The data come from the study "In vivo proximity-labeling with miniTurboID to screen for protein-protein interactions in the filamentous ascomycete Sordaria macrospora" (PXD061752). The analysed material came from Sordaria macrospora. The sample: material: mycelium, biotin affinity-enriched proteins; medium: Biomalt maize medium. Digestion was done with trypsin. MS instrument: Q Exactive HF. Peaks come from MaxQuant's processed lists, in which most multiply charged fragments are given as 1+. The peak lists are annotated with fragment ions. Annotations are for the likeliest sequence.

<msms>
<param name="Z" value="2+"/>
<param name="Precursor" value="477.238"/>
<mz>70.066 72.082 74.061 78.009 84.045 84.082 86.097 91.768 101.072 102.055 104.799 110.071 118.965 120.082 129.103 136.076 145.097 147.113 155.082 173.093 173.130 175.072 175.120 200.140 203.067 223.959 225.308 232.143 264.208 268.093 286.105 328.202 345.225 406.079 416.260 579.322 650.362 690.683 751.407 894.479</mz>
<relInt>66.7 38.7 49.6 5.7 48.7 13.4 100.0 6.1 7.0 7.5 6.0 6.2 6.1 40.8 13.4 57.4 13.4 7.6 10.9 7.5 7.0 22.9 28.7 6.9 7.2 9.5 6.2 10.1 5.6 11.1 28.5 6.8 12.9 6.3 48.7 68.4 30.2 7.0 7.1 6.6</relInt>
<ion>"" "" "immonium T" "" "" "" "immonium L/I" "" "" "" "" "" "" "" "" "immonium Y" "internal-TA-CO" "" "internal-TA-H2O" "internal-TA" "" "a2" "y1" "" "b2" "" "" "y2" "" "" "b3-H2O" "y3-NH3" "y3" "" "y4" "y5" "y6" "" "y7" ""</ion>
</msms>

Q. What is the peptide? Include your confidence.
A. DSTAYALGR - 0.99

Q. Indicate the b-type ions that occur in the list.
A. b2.